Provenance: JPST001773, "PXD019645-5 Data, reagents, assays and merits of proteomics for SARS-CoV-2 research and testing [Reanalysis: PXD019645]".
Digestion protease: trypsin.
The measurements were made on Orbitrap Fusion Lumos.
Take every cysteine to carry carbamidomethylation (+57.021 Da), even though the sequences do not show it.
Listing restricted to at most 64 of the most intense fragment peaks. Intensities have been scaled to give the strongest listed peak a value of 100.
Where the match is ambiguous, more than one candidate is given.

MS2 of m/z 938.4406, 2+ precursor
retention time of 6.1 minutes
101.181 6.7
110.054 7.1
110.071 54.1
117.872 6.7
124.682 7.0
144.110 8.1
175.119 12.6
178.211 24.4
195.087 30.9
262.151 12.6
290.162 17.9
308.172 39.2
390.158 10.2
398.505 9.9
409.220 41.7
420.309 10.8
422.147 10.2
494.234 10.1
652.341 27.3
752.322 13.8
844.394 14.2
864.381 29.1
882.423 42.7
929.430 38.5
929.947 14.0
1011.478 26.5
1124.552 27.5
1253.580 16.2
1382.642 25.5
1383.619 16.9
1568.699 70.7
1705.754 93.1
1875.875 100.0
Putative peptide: LGHGEEELETEKDFSR
Posterior probability: 99%
Runners-up: n/a
Explained intensity: 82%
Fragment ions:
101.181 6.7 (unassigned)
110.054 7.1 (unassigned)
110.071 54.1 (H immonium)
117.872 6.7 (unassigned)
124.682 7.0 (unassigned)
144.110 8.1 (unassigned)
175.119 12.6 (y1)
178.211 24.4 (unassigned)
195.087 30.9 (int GH)
262.151 12.6 (y2)
290.162 17.9 (b3-H2O)
308.172 39.2 (b3)
390.158 10.2 (unassigned)
398.505 9.9 (unassigned)
409.220 41.7 (y3)
420.309 10.8 (unassigned)
422.147 10.2 (unassigned)
494.234 10.1 (b5)
652.341 27.3 (y5)
752.322 13.8 (b7)
844.394 14.2 (y14-H2O++)
864.381 29.1 (unassigned)
882.423 42.7 (y7)
929.430 38.5 (precursor-H2O++)
929.947 14.0 (unassigned)
1011.478 26.5 (y8)
1124.552 27.5 (y9)
1253.580 16.2 (y10)
1382.642 25.5 (y11)
1383.619 16.9 (unassigned)
1568.699 70.7 (y13)
1705.754 93.1 (y14)
1875.875 100.0 (precursor)